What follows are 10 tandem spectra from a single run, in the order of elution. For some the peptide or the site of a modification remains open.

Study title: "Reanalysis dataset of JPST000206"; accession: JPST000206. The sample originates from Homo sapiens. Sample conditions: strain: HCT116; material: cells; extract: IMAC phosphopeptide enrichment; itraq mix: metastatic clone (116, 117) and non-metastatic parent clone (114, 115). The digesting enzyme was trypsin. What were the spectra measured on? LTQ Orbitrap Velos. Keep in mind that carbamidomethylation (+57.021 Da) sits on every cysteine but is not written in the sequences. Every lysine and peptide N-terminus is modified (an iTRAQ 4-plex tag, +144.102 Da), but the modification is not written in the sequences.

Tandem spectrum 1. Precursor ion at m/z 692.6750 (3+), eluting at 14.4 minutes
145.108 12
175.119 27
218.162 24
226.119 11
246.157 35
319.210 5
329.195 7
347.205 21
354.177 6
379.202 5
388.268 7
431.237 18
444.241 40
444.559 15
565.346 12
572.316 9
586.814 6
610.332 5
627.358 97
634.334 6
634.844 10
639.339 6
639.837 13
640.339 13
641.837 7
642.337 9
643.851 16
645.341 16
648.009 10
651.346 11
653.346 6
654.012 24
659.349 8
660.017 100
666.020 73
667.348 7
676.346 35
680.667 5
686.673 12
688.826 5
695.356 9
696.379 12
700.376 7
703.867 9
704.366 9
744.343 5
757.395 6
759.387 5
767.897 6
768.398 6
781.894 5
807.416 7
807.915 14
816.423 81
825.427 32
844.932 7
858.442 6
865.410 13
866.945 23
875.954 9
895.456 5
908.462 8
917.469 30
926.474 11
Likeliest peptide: TTPQQGASGPGRS[Phospho]PVGQAR
Reliability: 0.99
Alternative assignments: none
Fragment annotation: 145.108 [tag ion], 175.119 [y1], 218.162 [a1], 226.119 [internal PQ], 246.157 [b1], 319.210 [a2], 329.195 [b2-H2O], 347.205 [b2], 354.177 [internal PQQ], 431.237 [y4], 572.316 [b4], 610.332 [y6-NH3], 627.358 [y6], 639.837 [y14-H3PO4(2+)], 640.339 [y14-H3PO4(2+) isotope], 641.837 [b12(2+)], 642.337 [b12(2+) isotope], 660.017 [parent-H3PO4(3+)], 676.346 [b13-H3PO4(2+)], 686.673 [parent-H2O(3+)], 688.826 [y14(2+)], 696.379 [y7-H3PO4], 700.376 [b5], 703.867 [y15-H3PO4(2+)], 704.366 [y15-H3PO4(2+) isotope], 744.343 [y15-NH3(2+)], 757.395 [b6], 767.897 [y16-H3PO4(2+)], 768.398 [y16-H3PO4(2+) isotope], 816.423 [y17-H3PO4(2+)], 865.410 [y17(2+)], 866.945 [b17-H3PO4(2+)]

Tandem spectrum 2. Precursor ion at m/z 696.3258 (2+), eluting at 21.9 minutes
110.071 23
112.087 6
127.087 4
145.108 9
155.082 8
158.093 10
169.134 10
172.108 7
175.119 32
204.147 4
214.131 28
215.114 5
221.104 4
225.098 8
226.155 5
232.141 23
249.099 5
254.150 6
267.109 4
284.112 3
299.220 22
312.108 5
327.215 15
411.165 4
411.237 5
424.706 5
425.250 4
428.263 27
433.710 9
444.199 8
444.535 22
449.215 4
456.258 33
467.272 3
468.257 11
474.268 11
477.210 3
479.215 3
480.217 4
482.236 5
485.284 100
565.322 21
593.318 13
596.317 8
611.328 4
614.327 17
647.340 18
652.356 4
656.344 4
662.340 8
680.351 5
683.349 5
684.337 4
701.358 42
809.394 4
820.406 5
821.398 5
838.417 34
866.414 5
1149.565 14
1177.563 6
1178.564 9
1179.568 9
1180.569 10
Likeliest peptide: S[Phospho]LEHSEGPVGR
Reliability: 0.99
Alternative assignments: none
Fragment annotation: 110.071 [immonium H], 112.087 [immonium R-NH3], 127.087 [internal GP-CO], 145.108 [tag ion], 155.082 [internal GP], 158.093 [y1-NH3], 175.119 [y1], 214.131 [y2-H2O], 215.114 [y2-NH3], 225.098 [internal HS], 232.141 [y2], 249.099 [internal EH-H2O], 254.150 [internal GPV], 267.109 [internal EH], 284.112 [a1], 312.108 [b1], 327.215 [b2-H3PO4], 411.165 [internal HSEG], 411.237 [y4-NH3], 428.263 [y4], 433.710 [b7-H3PO4(2+)], 456.258 [b3-H3PO4], 468.257 [y5-NH3], 482.236 [b8-H3PO4(2+)], 485.284 [y5], 593.318 [b4-H3PO4], 596.317 [y6-H2O], 614.327 [y6], 647.340 [parent-H3PO4(2+)], 680.351 [b5-H3PO4], 683.349 [y7-H2O], 684.337 [y7-NH3], 701.358 [y7], 809.394 [b6-H3PO4], 820.406 [y8-H2O], 821.398 [y8-NH3], 838.417 [y8], 866.414 [b7-H3PO4]

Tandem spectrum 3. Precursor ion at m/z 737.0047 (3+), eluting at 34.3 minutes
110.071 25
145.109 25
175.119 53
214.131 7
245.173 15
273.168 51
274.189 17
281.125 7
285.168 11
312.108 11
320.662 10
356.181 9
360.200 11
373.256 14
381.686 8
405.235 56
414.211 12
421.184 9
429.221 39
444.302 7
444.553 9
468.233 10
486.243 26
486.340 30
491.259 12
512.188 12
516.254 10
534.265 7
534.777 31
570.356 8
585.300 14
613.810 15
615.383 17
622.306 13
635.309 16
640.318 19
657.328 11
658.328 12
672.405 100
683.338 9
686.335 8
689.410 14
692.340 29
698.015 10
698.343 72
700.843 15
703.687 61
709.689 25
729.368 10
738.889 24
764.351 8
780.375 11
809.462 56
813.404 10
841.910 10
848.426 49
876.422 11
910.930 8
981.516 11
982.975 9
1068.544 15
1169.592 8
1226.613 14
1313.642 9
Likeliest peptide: QSS[Phospho]GPGASSGTSGDHGELVVR
Reliability: 0.95
Alternative assignments: none
Fragment annotation: 110.071 [immonium H], 145.109 [tag ion], 175.119 [y1], 245.173 [a1], 273.168 [b1], 274.189 [y2], 360.200 [b2], 373.256 [y3], 405.235 [y7(2+)], 429.221 [b3-H3PO4], 486.243 [b4-H3PO4], 486.340 [y4], 491.259 [y9(2+)], 534.777 [y10(2+)], 585.300 [y11(2+)], 613.810 [y12(2+)], 615.383 [y5], 640.318 [b6-H3PO4], 657.328 [y13(2+)], 672.405 [y6], 700.843 [y14(2+)], 809.462 [y7], 813.404 [y17(2+)], 841.910 [y18(2+)], 876.422 [y19-H3PO4(2+)], 981.516 [y9], 1068.544 [y10], 1169.592 [y11], 1226.613 [y12], 1313.642 [y13]

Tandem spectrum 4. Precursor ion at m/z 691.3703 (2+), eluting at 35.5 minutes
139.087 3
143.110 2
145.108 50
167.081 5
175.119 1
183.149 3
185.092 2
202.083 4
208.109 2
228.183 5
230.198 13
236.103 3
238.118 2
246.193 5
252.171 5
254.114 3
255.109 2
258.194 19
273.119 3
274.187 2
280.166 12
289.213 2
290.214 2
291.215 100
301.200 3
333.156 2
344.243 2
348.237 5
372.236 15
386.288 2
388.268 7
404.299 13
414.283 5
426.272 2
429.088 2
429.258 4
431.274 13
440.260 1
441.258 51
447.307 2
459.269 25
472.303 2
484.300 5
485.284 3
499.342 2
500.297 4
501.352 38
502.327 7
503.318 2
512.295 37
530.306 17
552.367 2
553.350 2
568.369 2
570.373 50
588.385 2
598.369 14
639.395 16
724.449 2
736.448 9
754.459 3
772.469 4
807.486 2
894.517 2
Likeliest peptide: INS[Phospho]APSSPIK
Reliability: 0.40
Alternative assignments: INSAPS[Phospho]SPIK (prob. 0.30); INSAPSS[Phospho]PIK (prob. 0.25)
The doubt is over which residue is modified.
Fragment annotation for the first candidate: 145.108 [tag ion], 167.081 [internal PS-H2O], 185.092 [internal PS], 230.198 [a1], 258.194 [b1], 274.187 [y1-NH3], 291.215 [y1], 344.243 [a2], 372.236 [b2], 386.288 [y2-H2O], 404.299 [y2], 441.258 [b3-H3PO4], 501.352 [y3], 512.295 [b4-H3PO4], 570.373 [y4-H2O], 588.385 [y4], 754.459 [y6-H2O], 772.469 [y6]

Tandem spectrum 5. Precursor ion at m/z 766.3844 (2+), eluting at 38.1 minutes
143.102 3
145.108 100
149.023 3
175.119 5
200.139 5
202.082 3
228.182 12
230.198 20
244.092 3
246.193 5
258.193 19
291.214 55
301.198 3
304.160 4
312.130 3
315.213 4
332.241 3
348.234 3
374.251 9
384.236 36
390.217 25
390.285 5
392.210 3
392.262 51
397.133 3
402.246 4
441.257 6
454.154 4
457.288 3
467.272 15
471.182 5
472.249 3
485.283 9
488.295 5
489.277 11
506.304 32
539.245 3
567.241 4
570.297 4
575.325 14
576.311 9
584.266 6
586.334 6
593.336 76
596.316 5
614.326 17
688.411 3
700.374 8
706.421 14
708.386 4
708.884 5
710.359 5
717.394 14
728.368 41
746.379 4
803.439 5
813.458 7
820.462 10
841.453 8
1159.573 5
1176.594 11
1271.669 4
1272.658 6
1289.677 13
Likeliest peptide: IGS[Phospho]TENISNTK
Reliability: 0.50
Alternative assignments: IGST[Phospho]ENISNTK (prob. 0.45)
The doubt is over which residue is modified.
Fragment annotation for the first candidate: 145.108 [tag ion], 202.082 [internal SN], 230.198 [a1], 244.092 [internal EN], 258.193 [b1], 291.214 [y1], 315.213 [b2], 374.251 [y2-H2O], 384.236 [b3-H3PO4], 392.262 [y2], 485.283 [b4-H3PO4], 488.295 [y3-H2O], 489.277 [y3-NH3], 506.304 [y3], 575.325 [y4-H2O], 576.311 [y4-NH3], 593.336 [y4], 614.326 [b5-H3PO4], 688.411 [y5-H2O], 706.421 [y5], 717.394 [parent-H3PO4(2+)], 728.368 [b6-H3PO4], 803.439 [y6-NH3], 820.462 [y6], 841.453 [b7-H3PO4], 1176.594 [y10-H3PO4]

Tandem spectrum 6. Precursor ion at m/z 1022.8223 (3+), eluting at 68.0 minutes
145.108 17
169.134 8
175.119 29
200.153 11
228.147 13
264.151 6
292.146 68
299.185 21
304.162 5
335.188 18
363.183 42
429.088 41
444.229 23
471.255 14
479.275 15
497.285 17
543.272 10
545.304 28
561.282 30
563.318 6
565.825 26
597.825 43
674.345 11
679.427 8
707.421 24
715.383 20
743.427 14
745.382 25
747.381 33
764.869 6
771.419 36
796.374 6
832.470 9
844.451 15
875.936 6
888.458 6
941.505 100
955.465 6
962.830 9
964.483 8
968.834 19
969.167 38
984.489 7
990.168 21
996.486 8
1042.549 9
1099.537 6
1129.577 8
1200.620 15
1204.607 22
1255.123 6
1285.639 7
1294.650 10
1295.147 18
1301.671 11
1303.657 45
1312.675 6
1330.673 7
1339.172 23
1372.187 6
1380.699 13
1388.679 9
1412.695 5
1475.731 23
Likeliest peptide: M[Oxidation]APTPIPTRS[Phospho]PSDSSTASTPVAEQIER
Reliability: 0.95
Alternative assignments: none
Fragment annotation: 145.108 [tag ion], 175.119 [y1], 264.151 [a1], 292.146 [b1], 299.185 [b2-CH4SO], 304.162 [y2], 335.188 [a2], 363.183 [b2], 471.255 [y8(2+)], 497.285 [b4-CH4SO], 543.272 [b4-H2O], 545.304 [y4], 561.282 [b4], 563.318 [b9(2+)], 597.825 [b10-H3PO4(2+)], 674.345 [y5], 707.421 [b6-CH4SO], 743.427 [a6], 745.382 [y6], 747.381 [b13-H3PO4(2+)], 771.419 [b6], 796.374 [b13(2+)], 844.451 [y7], 941.505 [y8], 990.168 [parent-H3PO4(3+)], 1042.549 [y9], 1099.537 [y21-H3PO4(2+)], 1129.577 [y10], 1200.620 [y11], 1204.607 [y23-H3PO4(2+)], 1255.123 [y24-H3PO4(2+)], 1301.671 [y12], 1303.657 [y25-H3PO4(2+)], 1339.172 [y26-H3PO4(2+)], 1412.695 [b12-CH4SO], 1475.731 [y14]

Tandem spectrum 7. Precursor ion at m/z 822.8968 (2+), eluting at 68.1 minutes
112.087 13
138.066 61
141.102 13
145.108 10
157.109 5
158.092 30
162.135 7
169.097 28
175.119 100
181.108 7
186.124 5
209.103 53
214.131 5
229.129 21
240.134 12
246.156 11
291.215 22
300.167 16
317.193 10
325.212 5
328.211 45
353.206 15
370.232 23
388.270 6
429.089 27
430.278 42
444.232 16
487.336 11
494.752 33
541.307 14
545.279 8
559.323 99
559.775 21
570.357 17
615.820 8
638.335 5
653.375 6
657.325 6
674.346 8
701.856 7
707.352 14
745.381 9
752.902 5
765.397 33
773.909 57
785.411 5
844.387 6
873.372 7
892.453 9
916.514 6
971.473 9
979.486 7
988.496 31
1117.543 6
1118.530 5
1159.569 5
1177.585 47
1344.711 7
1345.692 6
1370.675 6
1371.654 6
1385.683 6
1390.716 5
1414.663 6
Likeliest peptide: S[Phospho]RPTSFADELAAR
Reliability: 0.99
Alternative assignments: none
Fragment annotation: 112.087 [immonium R-NH3], 145.108 [tag ion], 157.109 [y1-H2O], 158.092 [y1-NH3], 175.119 [y1], 229.129 [y2-NH3], 246.156 [y2], 300.167 [y3-NH3], 317.193 [y3], 370.232 [b2-H3PO4], 430.278 [y4], 494.752 [b8-H3PO4(2+)], 541.307 [y5-H2O], 559.323 [y5], 615.820 [b10-H3PO4(2+)], 657.325 [y6-NH3], 674.346 [y6], 745.381 [y7], 773.909 [parent-H3PO4(2+)], 892.453 [y8], 979.486 [y9], 988.496 [b8-H3PO4], 1117.543 [b9-H3PO4], 1118.530 [b9-H3PO4 isotope], 1159.569 [y11-H2O], 1177.585 [y11]

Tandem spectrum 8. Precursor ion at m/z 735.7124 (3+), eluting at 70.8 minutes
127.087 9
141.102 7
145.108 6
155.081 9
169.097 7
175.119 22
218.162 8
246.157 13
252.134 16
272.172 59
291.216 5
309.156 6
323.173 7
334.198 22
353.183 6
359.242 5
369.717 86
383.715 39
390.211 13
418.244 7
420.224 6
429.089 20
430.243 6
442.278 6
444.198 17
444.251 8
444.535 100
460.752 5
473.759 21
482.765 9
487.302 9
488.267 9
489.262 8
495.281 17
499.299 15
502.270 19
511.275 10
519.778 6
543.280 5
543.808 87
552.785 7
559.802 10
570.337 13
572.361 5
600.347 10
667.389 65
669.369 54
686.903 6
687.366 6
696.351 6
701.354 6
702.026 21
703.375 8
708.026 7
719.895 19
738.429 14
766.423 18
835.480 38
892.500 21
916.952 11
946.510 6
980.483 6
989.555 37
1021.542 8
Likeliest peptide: TSGPLS[Phospho]PPTGPPGPAPAGPAVR
Reliability: 0.99
Alternative assignments: none
Fragment annotation: 127.087 [internal GP-CO], 141.102 [internal PA-CO], 145.108 [tag ion], 155.081 [internal GP], 169.097 [internal PA], 175.119 [y1], 218.162 [a1], 246.157 [b1], 252.134 [internal GPP], 309.156 [internal GPPG], 323.173 [internal PGPA], 334.198 [y7(2+)], 353.183 [internal PPTG], 369.717 [y8(2+)], 390.211 [b3], 418.244 [y9(2+)], 420.224 [internal PPGPA], 442.278 [y4], 495.281 [y11(2+)], 499.299 [y5], 543.808 [y12(2+)], 570.337 [y6], 572.361 [a5], 600.347 [b5], 667.389 [y7], 669.369 [b6-H3PO4], 719.895 [y16(2+)], 738.429 [y8], 766.423 [b7-H3PO4], 835.480 [y9], 892.500 [y10], 980.483 [y21(2+)], 989.555 [y11], 1021.542 [b10-H3PO4]

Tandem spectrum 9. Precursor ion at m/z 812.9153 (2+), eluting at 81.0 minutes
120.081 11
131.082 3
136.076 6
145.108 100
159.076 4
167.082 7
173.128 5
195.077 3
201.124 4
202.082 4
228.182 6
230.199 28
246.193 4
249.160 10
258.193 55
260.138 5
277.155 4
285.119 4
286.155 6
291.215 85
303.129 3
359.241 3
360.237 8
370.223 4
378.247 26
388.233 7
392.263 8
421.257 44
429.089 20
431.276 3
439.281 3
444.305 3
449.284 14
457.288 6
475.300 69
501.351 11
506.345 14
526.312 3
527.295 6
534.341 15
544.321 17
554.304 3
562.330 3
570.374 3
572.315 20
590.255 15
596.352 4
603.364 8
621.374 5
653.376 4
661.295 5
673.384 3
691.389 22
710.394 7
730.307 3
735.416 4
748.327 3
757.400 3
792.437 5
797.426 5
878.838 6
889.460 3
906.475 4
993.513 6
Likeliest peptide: IYISNTFS[Phospho]PSK
Reliability: 0.95
Alternative assignments: none
Fragment annotation: 120.081 [immonium F], 136.076 [immonium Y], 145.108 [tag ion], 173.128 [internal IS-CO], 201.124 [internal IS], 202.082 [internal SN], 230.199 [a1], 249.160 [internal YI-CO], 258.193 [b1], 277.155 [internal YI], 285.119 [internal SNT-H2O], 291.215 [y1], 303.129 [internal SNT], 360.237 [y2-H2O], 378.247 [y2], 421.257 [b2], 457.288 [y3-H2O], 475.300 [y3], 506.345 [a3], 534.341 [b3], 544.321 [y4-H3PO4], 603.364 [b4-H2O], 621.374 [b4], 691.389 [y5-H3PO4], 735.416 [b5], 792.437 [y6-H3PO4], 906.475 [y7-H3PO4], 993.513 [y8-H3PO4]

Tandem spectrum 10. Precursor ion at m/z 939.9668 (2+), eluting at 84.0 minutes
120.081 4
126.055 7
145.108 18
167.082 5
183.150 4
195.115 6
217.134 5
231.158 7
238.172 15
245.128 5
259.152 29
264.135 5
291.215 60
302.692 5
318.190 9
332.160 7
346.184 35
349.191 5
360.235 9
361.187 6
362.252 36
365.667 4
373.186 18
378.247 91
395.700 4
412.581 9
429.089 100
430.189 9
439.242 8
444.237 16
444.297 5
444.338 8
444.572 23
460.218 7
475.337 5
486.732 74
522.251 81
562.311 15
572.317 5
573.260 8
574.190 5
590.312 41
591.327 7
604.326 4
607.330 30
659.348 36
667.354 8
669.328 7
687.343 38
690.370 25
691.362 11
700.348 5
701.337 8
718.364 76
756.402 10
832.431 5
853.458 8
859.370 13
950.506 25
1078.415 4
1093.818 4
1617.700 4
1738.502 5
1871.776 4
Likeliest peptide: NSPFQIPPPS[Phospho]PDSK
Reliability: 0.99
Alternative assignments: none
Fragment annotation: 120.081 [immonium F], 145.108 [tag ion], 195.115 [internal PP], 217.134 [internal PF-CO], 231.158 [a1], 245.128 [internal PF], 259.152 [b1], 291.215 [y1], 318.190 [a2], 332.160 [internal SPF], 346.184 [b2], 360.235 [y2-H2O], 373.186 [internal PFQ], 378.247 [y2], 460.218 [internal SPFQ], 572.317 [y4-H2O], 574.190 [internal PPS[Phospho]PD], 659.348 [y5-H3PO4], 690.370 [a5], 691.362 [a5 isotope], 700.348 [b5-H2O], 701.337 [b5-NH3], 718.364 [b5], 756.402 [y6-H3PO4], 853.458 [y7-H3PO4], 950.506 [y8-H3PO4]